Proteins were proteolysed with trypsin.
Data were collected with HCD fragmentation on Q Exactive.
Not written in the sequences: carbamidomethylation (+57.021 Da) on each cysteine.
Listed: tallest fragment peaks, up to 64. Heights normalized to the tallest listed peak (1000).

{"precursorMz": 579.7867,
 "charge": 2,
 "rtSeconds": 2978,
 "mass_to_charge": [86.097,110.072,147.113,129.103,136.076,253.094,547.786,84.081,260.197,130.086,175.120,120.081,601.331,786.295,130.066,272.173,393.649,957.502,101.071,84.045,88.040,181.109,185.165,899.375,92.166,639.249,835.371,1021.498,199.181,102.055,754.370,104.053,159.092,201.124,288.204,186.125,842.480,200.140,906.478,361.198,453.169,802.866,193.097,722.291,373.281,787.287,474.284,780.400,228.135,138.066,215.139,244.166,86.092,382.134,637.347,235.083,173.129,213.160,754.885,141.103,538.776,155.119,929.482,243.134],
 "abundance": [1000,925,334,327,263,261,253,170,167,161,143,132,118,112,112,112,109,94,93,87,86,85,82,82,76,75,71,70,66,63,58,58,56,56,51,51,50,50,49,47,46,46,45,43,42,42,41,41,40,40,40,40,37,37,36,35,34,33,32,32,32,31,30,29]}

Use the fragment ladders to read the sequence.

The precursor, m/z 579.7867 with charge state 2+, has neutral mass 1157.559 Da.

The y-ion series, read from the C-terminus, with a start of 19.018 (water plus a proton):
y1 147.113: +128.095 = K
y2 260.197: +113.084 = L/I
y3 373.281: +113.084 = L/I
y ion 906.478: +533.197 = a gap (residues unknown)
y ion 1021.498: +115.020 = D
Subtracting the last y ion from MH+: 137.07 = H

Beginning at a proton (1.007), read the b ions from the N-terminus:
b2 253.094: +252.087 = a mass that would fit D + H
b3 382.134: +129.040 = E
b4 453.169: +71.035 = A
b5 639.249: +186.080 = W
b6 786.295: +147.046 = M(+15.99)
b7 899.375: +113.080 = L/I
How far from the last b ion to MH+ minus water? 241.18 = a mass that would fit K + L/I

We match the spectrum to HDEAWM[Oxidation]ILK, calculated mass 1157.554 Da. The steps do not tell L from I, so the letters chosen there are not shown by the ladders.

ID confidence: 99%
Explained peaks: imm. E-H2O = 84.05, imm. K-NH3 = 84.08, imm. L/I = 86.10, imm. D = 88.04, imm. E = 102.06, imm. M = 104.05, imm. H = 110.07, y1-H2O = 129.10, y1-NH3 = 130.09, y1 = 147.11, imm. W = 159.09, b2-H2O = 235.08, b2 = 253.09, y2 = 260.20, y3 = 373.28, b3 = 382.13, b6++ = 393.65, b4 = 453.17, parent-CH4SO++ = 547.79, b5 = 639.25, b6-CH4SO = 722.29, b6 = 786.30, b7-CH4SO = 835.37, y7-CH4SO = 842.48, b7 = 899.38, y7 = 906.48, y8-CH4SO = 957.50, y8 = 1021.50